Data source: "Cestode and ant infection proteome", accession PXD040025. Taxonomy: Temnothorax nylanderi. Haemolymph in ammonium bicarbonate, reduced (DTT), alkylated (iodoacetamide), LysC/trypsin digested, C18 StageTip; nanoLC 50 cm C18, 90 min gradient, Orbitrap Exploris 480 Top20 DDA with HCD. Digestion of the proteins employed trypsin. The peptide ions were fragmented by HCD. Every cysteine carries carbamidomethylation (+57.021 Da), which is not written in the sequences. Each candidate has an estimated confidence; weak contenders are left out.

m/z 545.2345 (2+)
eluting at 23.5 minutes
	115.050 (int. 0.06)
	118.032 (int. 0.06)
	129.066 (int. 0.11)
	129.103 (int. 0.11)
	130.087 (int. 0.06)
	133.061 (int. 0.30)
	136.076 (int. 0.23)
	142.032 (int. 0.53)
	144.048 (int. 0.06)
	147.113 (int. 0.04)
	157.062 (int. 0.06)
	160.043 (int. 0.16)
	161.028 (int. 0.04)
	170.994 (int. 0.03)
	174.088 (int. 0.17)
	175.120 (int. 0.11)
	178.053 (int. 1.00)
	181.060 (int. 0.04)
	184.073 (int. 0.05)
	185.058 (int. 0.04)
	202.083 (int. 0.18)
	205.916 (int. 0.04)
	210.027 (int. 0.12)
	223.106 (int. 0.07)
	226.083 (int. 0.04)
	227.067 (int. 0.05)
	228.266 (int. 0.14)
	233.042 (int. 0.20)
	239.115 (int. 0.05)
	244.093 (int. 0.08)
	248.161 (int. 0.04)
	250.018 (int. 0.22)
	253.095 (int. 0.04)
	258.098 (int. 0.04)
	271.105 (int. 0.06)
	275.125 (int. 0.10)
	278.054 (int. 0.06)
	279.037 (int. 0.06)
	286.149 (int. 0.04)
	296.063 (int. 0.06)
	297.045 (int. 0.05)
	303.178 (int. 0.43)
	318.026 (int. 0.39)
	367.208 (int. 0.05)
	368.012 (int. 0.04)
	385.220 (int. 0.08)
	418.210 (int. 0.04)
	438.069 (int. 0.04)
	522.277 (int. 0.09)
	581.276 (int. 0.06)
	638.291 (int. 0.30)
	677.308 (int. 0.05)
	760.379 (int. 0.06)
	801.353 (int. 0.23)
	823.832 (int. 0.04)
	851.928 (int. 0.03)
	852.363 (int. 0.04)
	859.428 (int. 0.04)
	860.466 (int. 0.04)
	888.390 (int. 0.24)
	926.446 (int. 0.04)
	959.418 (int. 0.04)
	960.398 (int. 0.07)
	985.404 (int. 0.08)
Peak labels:
m/z 175.120: y1 +R
m/z 303.178: y2 +Q
m/z 418.210: y3 +D
m/z 581.276: y4 +Y
m/z 638.291: y5 +G
m/z 801.353: y6 +Y
m/z 888.390: y7 +S
m/z 202.083: b2 +NS
m/z 286.149: y2-NH3
m/z 184.073: b2-H2O
m/z 185.058: b2-NH3
m/z 271.105: b3-H2O
m/z 174.088: a2
m/z 136.076: imm Y
Sequence: NSSYGYDQR (prob. 99%)
Modified residues: none | Molecular formula: C45H64N14O18 | Theoretical neutral mass: 1088.4523 Da | Precursor mass error: +2.0 ppm | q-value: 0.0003 | Neutral mass: 1088.454 Da | Residues whose order the peaks leave open: N1-S2